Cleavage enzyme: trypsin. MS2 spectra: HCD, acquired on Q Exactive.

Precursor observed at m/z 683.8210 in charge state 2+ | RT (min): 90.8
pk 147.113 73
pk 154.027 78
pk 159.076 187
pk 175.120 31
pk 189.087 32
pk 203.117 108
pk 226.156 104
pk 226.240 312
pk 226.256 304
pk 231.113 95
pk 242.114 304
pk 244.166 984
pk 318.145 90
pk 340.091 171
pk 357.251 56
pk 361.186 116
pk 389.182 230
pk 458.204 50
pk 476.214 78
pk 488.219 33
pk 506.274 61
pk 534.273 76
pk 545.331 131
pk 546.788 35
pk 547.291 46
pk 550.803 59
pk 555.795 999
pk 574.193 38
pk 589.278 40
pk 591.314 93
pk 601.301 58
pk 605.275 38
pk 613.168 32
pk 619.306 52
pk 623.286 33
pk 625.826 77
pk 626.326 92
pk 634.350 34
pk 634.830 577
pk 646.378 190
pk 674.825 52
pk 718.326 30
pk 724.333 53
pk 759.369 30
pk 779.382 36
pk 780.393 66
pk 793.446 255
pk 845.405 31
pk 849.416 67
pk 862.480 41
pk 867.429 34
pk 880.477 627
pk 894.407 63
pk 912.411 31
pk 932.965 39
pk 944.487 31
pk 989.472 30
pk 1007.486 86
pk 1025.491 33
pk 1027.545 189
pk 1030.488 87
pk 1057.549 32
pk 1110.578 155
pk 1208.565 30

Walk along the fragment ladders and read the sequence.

The precursor at m/z 683.8210, charge 2+, has a neutral mass of 1365.627 Da.

We read the y series from the C-terminus, starting from water plus a proton (19.018):
y1 147.113: +128.095 = K
y2 244.166: +97.053 = P
y3 357.251: +113.085 = L/I
y5 545.331: +188.080 = a gap that fits G + M, or S + T (order open)
y6 646.378: +101.047 = T
y7 793.446: +147.068 = F
y8 880.477: +87.031 = S
y9 1027.545: +147.068 = F
y10 1208.565: +181.020 = T(+79.97)
Mass difference, last y ion to MH+: 158.07 = a gap that fits A + S, or G + T (order open)

Take a proton (1.007) as the start and read the b series from the N-terminus:
b2 159.076: +158.069 = a gap that fits A + S, or G + T (order open)
b3 340.091: +181.015 = T(+79.97)
b5 574.193: +234.102 = a gap that fits A + Y, or F + S, or H + P (order open)

Sequence with mass gaps: [158.069]T[+79.9663]FSFT[188.080]LPK. Each L may be isoleucine.

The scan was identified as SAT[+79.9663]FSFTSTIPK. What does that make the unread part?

SA accounts for the 158.069 gap (calc. 158.069).
ST accounts for the 188.080 gap (calc. 188.080).
Whole peptide: calculated 1365.622 Da, measured 1365.627.

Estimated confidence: 0.99
Fragment annotation: y1 = 147.113; b2 = 159.076; internal TS = 189.087; y2-H2O = 226.156; b3-H3PO4 = 242.114; y2 = 244.166; b3 = 340.091; y3 = 357.251; b4-H3PO4 = 389.182; b5-H3PO4 = 476.214; y5 = 545.331; y10-H3PO4^2+ = 555.795; b5 = 574.193; y11-H3PO4^2+ = 591.314; b6-H3PO4 = 623.286; precursor-H3PO4^2+ = 634.830; y6 = 646.378; b7-H3PO4 = 724.333; y7 = 793.446; y8 = 880.477; b9-H3PO4 = 912.411; b10-H3PO4 = 1025.491; y9 = 1027.545; y10-H3PO4 = 1110.578; y10 = 1208.565